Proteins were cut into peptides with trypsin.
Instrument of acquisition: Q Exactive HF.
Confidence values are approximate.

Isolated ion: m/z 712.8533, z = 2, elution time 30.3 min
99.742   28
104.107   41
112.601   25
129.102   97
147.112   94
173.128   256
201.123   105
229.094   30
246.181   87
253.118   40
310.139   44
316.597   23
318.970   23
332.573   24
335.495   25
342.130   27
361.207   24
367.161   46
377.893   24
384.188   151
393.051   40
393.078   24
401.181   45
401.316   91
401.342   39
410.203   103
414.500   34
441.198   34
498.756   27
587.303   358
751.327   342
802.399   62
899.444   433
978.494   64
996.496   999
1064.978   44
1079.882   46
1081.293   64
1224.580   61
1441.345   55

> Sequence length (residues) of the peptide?
Number of residues: 14.

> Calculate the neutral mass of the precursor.
1423.692 Da, the result of (m/z minus 1.00728) times 2.

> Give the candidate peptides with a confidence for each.
SLGGNPPSQPEDVK - very high

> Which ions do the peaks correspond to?
y(1) = 147.112; y(2) = 246.181; y(3) = 361.207; y(5) = 587.303; y(7) = 802.399; y(8) = 899.444; y(9) = 996.496; y(9)²⁺ = 498.756; y(12) = 1224.580; b(2) = 201.123; y(1)-H2O = 129.102; y(9)-H2O = 978.494; a(2) = 173.128; GGN internal = 229.094; PED internal = 342.130; PPSQ internal = 410.203; PEDV internal = 441.198

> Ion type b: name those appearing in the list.
b2.

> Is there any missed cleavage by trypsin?
There are none.

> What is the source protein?
glutamate synthase (NADH) (A0A3Q0KL96), residues 596 to 609 (shared; other genes: 1).